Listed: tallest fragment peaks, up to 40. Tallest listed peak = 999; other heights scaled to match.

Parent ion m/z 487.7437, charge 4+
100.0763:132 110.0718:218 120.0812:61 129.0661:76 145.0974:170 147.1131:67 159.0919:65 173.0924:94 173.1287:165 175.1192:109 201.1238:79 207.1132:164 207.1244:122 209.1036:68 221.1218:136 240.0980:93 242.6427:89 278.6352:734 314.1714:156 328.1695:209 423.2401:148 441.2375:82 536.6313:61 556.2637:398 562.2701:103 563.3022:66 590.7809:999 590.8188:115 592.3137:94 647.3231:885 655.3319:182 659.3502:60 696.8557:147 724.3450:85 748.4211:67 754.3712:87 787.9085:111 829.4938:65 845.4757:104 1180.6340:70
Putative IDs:
* RFHDVLGNERPSAYMR (prob. 0.90)
Molecular formula: C84H130N28O24S; Calculated monoisotopic mass: 1946.9533 Da; Error: -3.9 ppm; Intensity explained: 64%; Source protein: Transmembrane glycoprotein NMB (GPNMB, Q14956); Position in protein: 24-39; Neutral mass: 1946.946 Da; Residues whose order the peaks leave open: R1-H3, N8-R10, P11-M15
Fragment annotation:
110.0718: imm H
120.0812: imm F
175.1192: y1
221.1218: b3++
278.6352: b4++
328.1695: b5++
441.2375: b3
556.2637: b4
562.2701: y9++
590.7809: y10++
647.3231: y11++
655.3319: b5
696.8557: y12++
724.3450: y6
754.3712: y13++

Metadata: Material from Homo sapiens was analysed. Experimental condition: strain: U2OS; material: cells; method: Q Exactive HF; fraction: F6. Enzymatic digestion was performed using trypsin. Fragmentation technique: HCD.